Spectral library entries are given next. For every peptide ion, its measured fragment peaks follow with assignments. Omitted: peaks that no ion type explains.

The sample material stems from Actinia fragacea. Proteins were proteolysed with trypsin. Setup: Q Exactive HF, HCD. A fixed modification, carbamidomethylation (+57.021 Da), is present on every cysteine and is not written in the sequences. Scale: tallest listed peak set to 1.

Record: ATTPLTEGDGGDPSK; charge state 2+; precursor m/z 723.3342
962.401 / 1.00 <y_10>;
331.196 / 0.96 <y_3>;
586.772 / 0.88 <y_12^2+>;
1172.540 / 0.87 <y_12>;
129.102 / 0.48 <y_1-18>;
628.290 / 0.47 <y_13-18^2+>;
732.312 / 0.43 <y_8>;
256.128 / 0.41 <b_3-18>;
560.263 / 0.33 <y_6>;
861.351 / 0.32 <y_9>;
637.296 / 0.29 <y_13^2+>;
1075.486 / 0.28 <y_11>;
294.180 / 0.27 <internal TPL-18>;
147.112 / 0.26 <y_1>;
155.081 / 0.25 <b_2-18>;
312.191 / 0.17 <internal TPL>;
577.764 / 0.14 <y_12-18^2+>;
173.091 / 0.13 <b_2>;
1273.576 / 0.11 <y_13>;
216.134 / 0.11 <y_2-18>;
145.097 / 0.11 <a_2>;
130.086 / 0.10 <y_1-17>;
1154.535 / 0.09 <y_12-18>;
313.183 / 0.08 <y_3-18>;
675.290 / 0.08 <y_7>;
234.144 / 0.07 <y_2>
Estimated confidence: strong, 90%

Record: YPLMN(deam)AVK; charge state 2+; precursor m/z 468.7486
136.076 / 1.00 <immonium Y>;
387.215 / 0.57 <y_7^2+>;
676.370 / 0.47 <y_6>;
563.286 / 0.44 <y_5>;
183.150 / 0.31 <internal PL-28>;
432.246 / 0.31 <y_4>;
147.113 / 0.31 <y_1>;
773.422 / 0.25 <y_7>;
129.103 / 0.23 <y_1-18>;
317.219 / 0.20 <y_3>;
211.145 / 0.20 <internal PL>;
130.087 / 0.17 <y_1-17>;
233.129 / 0.16 <a_2>;
246.182 / 0.13 <y_2>;
261.124 / 0.09 <b_2>;
528.248 / 0.09 <internal PLMN(deam)A>;
457.212 / 0.08 <internal PLMN(deam)>;
342.185 / 0.05 <internal PLM>;
286.140 / 0.05 <internal N(deam)AV>;
627.316 / 0.04 <internal PLMN(deam)AV>;
318.112 / 0.04 <internal MN(deam)A>;
417.181 / 0.04 <internal MN(deam)AV>;
228.171 / 0.04 <y_2-18>;
374.208 / 0.03 <b_3>;
217.137 / 0.02 <internal LM-28>;
104.053 / 0.02 <immonium M>;
431.195 / 0.02 <internal LMN(deam)A>;
691.309 / 0.02 <b_6>;
159.077 / 0.02 <internal N(deam)A-28>;
245.132 / 0.02 <internal LM>;
414.235 / 0.01 <y_4-18>;
415.216 / 0.01 <y_4-17>;
171.113 / 0.01 <internal AV>;
143.118 / 0.01 <internal AV-28>;
187.071 / 0.01 <internal N(deam)A>
Estimated confidence: very strong, 99%

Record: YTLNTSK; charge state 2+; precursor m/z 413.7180
136.075 / 1.00 <immonium Y>;
663.364 / 0.25 <y_6>;
562.317 / 0.24 <y_5>;
237.122 / 0.16 <a_2>;
197.128 / 0.12 <internal TL-18>;
449.233 / 0.11 <y_4>;
335.191 / 0.11 <y_3>;
129.102 / 0.10 <y_1-18>;
147.112 / 0.10 <y_1>;
234.144 / 0.07 <y_2>;
130.086 / 0.06 <y_1-17>;
265.117 / 0.05 <b_2>;
215.138 / 0.04 <internal TL>;
228.133 / 0.03 <internal LN>;
432.207 / 0.03 <y_4-17>;
329.180 / 0.03 <internal TLN>;
645.354 / 0.03 <y_6-18>;
216.097 / 0.03 <internal NT>;
247.106 / 0.03 <b_2-18>;
187.143 / 0.02 <internal TL-28>;
430.228 / 0.02 <internal TLNT>;
544.307 / 0.02 <y_5-18>;
216.133 / 0.02 <y_2-18>;
431.223 / 0.02 <y_4-18>;
225.123 / 0.01 <y_4^2+>;
317.180 / 0.01 <y_3-18>
Estimated confidence: very strong, 99%

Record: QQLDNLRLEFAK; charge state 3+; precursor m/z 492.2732
120.081 / 1.00 <immonium F>;
129.103 / 0.82 <y_1-18>;
147.113 / 0.74 <y_1>;
130.087 / 0.52 <y_1-17>;
553.304 / 0.43 <y_9^2+>;
486.269 / 0.38 <precursor-18^3+>;
609.845 / 0.35 <y_10^2+>;
546.794 / 0.35 <b_9-18^2+>;
620.328 / 0.28 <b_10-18^2+>;
101.072 / 0.28 <a_1>;
240.098 / 0.28 <b_2-17>;
495.790 / 0.26 <y_8^2+>;
218.150 / 0.19 <y_2>;
201.124 / 0.18 <y_2-17>;
656.349 / 0.17 <b_11-18^2+ iso1>;
102.056 / 0.16 <immonium E>;
665.361 / 0.14 <y_11-17^2+>;
655.846 / 0.14 <b_11-18^2+>;
365.219 / 0.12 <y_3>;
239.115 / 0.11 <b_2-18>;
200.140 / 0.08 <y_2-18>;
183.113 / 0.08 <y_3^2+>;
607.342 / 0.07 <y_5>;
467.225 / 0.07 <b_4-18>
Estimated confidence: very strong, 99%

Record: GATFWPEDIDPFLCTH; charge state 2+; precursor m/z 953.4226
1343.586 / 1.00 <y_11>;
774.355 / 0.96 <y_6>;
359.169 / 0.37 <b_4-18>;
230.112 / 0.29 <b_3>;
563.258 / 0.25 <b_5>;
212.102 / 0.24 <b_3-18>;
570.237 / 0.22 <internal PEDID>;
535.263 / 0.19 <a_5>;
120.080 / 0.19 <immonium F>;
417.153 / 0.19 <y_3>;
159.091 / 0.18 <immonium W>;
889.380 / 0.17 <y_7>;
377.180 / 0.14 <b_4>;
518.237 / 0.14 <internal PFLC>;
530.236 / 0.13 <y_4>;
545.247 / 0.13 <b_5-18>;
156.076 / 0.12 <y_1>;
334.153 / 0.12 <internal FW>;
349.185 / 0.12 <a_4>;
672.296 / 0.12 <y_11^2+>;
1117.492 / 0.10 <y_9>;
1529.667 / 0.09 <y_12>;
765.335 / 0.09 <y_12^2+>;
342.127 / 0.09 <internal PED>;
257.123 / 0.08 <y_2>;
306.158 / 0.08 <internal FW-28>;
1002.465 / 0.08 <y_8>;
221.127 / 0.07 <internal TF-28>;
1325.575 / 0.07 <y_11-18>;
173.091 / 0.06 <internal AT>;
249.122 / 0.06 <internal TF>;
455.209 / 0.06 <internal PEDI>;
619.287 / 0.05 <internal PFLCT>;
1246.535 / 0.05 <y_10>;
756.341 / 0.05 <y_6-18>;
227.101 / 0.05 <internal PE>;
231.112 / 0.05 <internal TF-18>;
417.190 / 0.04 <internal TFW-18>;
677.303 / 0.04 <y_5>;
358.210 / 0.04 <internal PFL>;
473.236 / 0.03 <internal IDPF>;
245.127 / 0.03 <internal PF>;
435.201 / 0.03 <internal TFW>;
199.107 / 0.02 <internal PE-28>;
110.071 / 0.02 <immonium H>;
1228.530 / 0.02 <y_10-18>;
663.294 / 0.02 <y_11-18^2+>;
239.113 / 0.02 <y_2-18>;
871.372 / 0.02 <y_7-18>;
528.210 / 0.01 <internal WPED>;
413.180 / 0.01 <internal WPE>
Estimated confidence: very strong, 99%